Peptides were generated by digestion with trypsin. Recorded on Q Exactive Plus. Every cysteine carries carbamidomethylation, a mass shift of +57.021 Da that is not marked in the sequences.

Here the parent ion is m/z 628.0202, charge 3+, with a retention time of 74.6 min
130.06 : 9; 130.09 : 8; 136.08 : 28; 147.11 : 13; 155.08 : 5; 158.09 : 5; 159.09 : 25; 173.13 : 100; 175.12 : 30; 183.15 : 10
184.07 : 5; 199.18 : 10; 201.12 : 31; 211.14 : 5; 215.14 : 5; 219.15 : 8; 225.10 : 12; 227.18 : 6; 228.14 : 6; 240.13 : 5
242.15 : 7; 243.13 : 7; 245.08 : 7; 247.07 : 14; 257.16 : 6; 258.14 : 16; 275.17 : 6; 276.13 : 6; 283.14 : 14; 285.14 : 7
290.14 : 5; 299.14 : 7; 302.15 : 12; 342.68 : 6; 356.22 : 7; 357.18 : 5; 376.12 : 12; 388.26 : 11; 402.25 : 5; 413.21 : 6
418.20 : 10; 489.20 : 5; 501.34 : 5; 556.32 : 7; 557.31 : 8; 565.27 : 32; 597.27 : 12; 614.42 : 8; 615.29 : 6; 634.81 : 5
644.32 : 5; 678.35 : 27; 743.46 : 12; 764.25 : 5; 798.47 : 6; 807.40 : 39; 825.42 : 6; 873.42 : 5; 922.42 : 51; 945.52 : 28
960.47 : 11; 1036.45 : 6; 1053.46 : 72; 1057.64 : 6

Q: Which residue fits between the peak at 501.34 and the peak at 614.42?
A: A difference of 113.08 is observed; it matches leucine or isoleucine (L/I), residue mass 113.08.

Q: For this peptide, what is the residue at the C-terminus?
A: Lysine (K).

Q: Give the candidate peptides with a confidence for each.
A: HSDKFPLSNIELILQK, 99%

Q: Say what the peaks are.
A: y_1-NH3 (130.09), y_1 (147.11), b_2 (225.10), y_2-H2O (257.16), y_2-NH3 (258.14), y_2 (275.17), b_5-H2O++ (299.14), y_3 (388.26), b_7++ (413.21), y_4 (501.34), b_5-H2O (597.27), y_5 (614.42), b_5 (615.29), b_11++ (634.81), y_6 (743.46), b_7 (825.42), y_9 (1057.64)

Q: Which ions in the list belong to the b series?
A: b2, b5, b7 and b11.

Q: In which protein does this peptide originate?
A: EF-hand domain-containing family member C2 (JEQ12_019892, A0A835ZIR9), residues 536 to 551; number of other genes with the same peptide: 1.